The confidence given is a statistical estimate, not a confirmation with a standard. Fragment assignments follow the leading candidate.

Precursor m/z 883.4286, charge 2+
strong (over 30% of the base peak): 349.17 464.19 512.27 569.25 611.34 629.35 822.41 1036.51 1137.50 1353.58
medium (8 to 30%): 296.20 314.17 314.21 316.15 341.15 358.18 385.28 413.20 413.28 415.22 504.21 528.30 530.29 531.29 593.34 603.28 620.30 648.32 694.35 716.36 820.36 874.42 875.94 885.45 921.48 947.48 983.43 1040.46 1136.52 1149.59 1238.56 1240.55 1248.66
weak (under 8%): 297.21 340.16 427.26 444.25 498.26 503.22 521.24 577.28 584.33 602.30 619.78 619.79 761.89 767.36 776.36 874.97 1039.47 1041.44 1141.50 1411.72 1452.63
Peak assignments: 1137.50 -> y10, 629.35 -> b6, 349.17 -> y2, 611.34 -> b6-H2O, 569.25 -> y10^2+, 1353.58 -> y12, 464.19 -> y3, 296.20 -> b3-H2O, 820.36 -> y7, 528.30 -> b5, 874.42 -> precursor-H2O^2+, 1040.46 -> y9, 1238.56 -> y11, 648.32 -> y5, 413.28 -> b4, 314.21 -> b3, 983.43 -> y8, 413.20 -> VDTP internal, 314.17 -> VVD internal, 385.28 -> a4, 415.22 -> TVVD internal, 316.15 -> VDT internal, 619.78 -> y11^2+, 767.36 -> y14-H2O^2+, 1452.63 -> y13, 577.28 -> y4, 776.36 -> y14^2+
Leading candidate: LTVVDTPGYGDAIN(+0.98)C(+71.04)R 99%
Modified residues: deamidation on N14 and propionamide on C15
Calculated mass: 1764.8353 Da
Mass error: +4.2 ppm
Backbone bonds with an ion: 12 of 15
Source protein: Septin-2 (SEPTIN2, Q15019)
Residues whose order the peaks leave open: L1-T2, G10-D11, C15-R16

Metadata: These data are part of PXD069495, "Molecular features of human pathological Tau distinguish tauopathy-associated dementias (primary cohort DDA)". Organism of origin: Homo sapiens. Sample details: material: cerebral cortex; clinical group: Alzheimer disease; extract: sarkosyl-insoluble fraction. The digest was prepared with trypsin. The instrument was timsTOF Pro.